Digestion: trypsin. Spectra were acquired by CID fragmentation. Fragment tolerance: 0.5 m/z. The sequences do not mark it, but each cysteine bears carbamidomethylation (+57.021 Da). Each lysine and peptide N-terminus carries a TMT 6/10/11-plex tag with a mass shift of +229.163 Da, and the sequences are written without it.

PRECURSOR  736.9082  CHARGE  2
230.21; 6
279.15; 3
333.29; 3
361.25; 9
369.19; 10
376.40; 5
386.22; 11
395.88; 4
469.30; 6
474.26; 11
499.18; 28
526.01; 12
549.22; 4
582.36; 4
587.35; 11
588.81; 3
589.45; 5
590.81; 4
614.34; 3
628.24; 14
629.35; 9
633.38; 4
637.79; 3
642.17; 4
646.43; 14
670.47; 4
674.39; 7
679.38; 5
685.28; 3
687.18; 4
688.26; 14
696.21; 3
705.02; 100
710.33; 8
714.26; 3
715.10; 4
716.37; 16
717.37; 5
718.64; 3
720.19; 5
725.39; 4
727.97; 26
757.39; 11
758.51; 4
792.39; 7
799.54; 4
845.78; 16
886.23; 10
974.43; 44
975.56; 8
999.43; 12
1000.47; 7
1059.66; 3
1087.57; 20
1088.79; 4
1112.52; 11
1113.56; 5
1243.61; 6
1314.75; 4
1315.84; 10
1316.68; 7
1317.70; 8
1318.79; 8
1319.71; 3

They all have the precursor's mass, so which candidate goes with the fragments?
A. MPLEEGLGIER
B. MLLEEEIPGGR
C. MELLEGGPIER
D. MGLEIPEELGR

B, peptide MLLEEEIPGGR. Series b and y, matched ions: 6 for A, 14 for B, 6 for C and 4 for D.

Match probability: 99%
Ions assigned: 386.22: y_4, 499.18: y_5, 628.24: y_6, 757.39: y_7, 886.23: y_8, 999.43: y_9, 1112.52: y_10, 361.25: b_1, 474.26: b_2, 587.35: b_3, 716.37: b_4, 974.43: b_6, 1087.57: b_7, 369.19: y_4-NH3, 333.29: a_1, 688.26: a_4, 727.97: parent-H2O++, 717.37: b_4 13C, 758.51: y_7 13C, 975.56: b_6 13C, 1000.47: y_9 13C, 1113.56: y_10 13C